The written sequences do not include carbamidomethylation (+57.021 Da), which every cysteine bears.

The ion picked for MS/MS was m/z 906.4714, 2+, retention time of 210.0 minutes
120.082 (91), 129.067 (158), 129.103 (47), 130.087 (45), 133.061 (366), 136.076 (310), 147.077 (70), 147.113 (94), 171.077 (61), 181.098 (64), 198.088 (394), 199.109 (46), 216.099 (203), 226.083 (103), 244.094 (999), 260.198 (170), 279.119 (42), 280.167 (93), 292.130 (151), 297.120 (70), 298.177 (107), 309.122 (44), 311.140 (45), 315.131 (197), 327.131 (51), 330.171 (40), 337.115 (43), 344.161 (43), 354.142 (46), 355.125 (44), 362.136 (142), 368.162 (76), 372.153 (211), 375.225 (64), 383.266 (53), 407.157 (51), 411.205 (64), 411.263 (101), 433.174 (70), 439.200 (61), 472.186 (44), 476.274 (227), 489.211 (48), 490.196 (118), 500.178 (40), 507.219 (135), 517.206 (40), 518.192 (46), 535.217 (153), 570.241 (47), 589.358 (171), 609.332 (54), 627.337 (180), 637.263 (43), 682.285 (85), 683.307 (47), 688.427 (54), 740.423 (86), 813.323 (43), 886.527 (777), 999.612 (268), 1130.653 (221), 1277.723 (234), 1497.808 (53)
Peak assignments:
120.082,imm(F)
129.067,internal AG
129.103,y1-H2O
130.087,y1-NH3
136.076,imm(Y)
147.113,y1
181.098,internal PT-H2O
199.109,internal PT
216.099,a2
226.083,b2-H2O
244.094,b2
260.198,y2
279.119,internal FM
280.167,internal PTV-H2O
292.130,internal AGY
297.120,b3-H2O
298.177,internal PTV
311.140,internal YF
315.131,b3
354.142,b4-H2O
355.125,b4-NH3
368.162,internal GYF
372.153,b4
375.225,y3
411.263,internal LPTV
439.200,internal AGYF
476.274,y4
507.219,a5
517.206,b5-H2O
518.192,b5-NH3
535.217,b5
589.358,y5
627.337,internal PTVITD
682.285,b6
688.427,y6
813.323,b7
886.527,y8
999.612,y9
1130.653,y10
1277.723,y11
1497.808,y13
Candidate: NQ[Deamidated]AGYFMLPTVITDIK
Reliability: tentative
Competing matches: N[Deamidated]QAGYFMLPTVITDIK (tentative)
Protein match: 2-aminomuconic semialdehyde dehydrogenase (ALDH8A1, Q9H2A2); Species: Homo sapiens; Measured neutral mass: 1810.928 Da

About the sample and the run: Sample from Homo sapiens. Experimental condition: method: Q Exactive, LC-MS/MS. Protease used: trypsin. Fragmentation used: HCD.